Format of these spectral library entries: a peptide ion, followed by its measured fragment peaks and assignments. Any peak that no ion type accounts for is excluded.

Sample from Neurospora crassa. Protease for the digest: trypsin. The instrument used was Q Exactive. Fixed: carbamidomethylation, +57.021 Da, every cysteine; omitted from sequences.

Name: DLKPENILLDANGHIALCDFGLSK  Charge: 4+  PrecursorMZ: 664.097
110.072 44 H immonium
120.081 90 F immonium
129.102 100 y1-H2O
130.086 20 y1-NH3
147.113 39 y1
199.180 33 internal IL-CO
201.123 65 a2
227.176 16 internal IL
229.118 32 b2
234.145 62 y2
341.145 45 internal PEN
404.249 26 y4
454.229 30 internal PENI
551.319 44 y5
666.346 15 y6
680.323 34 b6-NH3
697.351 95 b6
716.364 15 y13^2
809.384 26 y15^2
810.436 84 b7
826.373 29 y7
865.933 24 y16^2
923.513 19 b8
939.459 26 y8
1010.498 60 y9
1123.584 31 y10
Match probability: 99%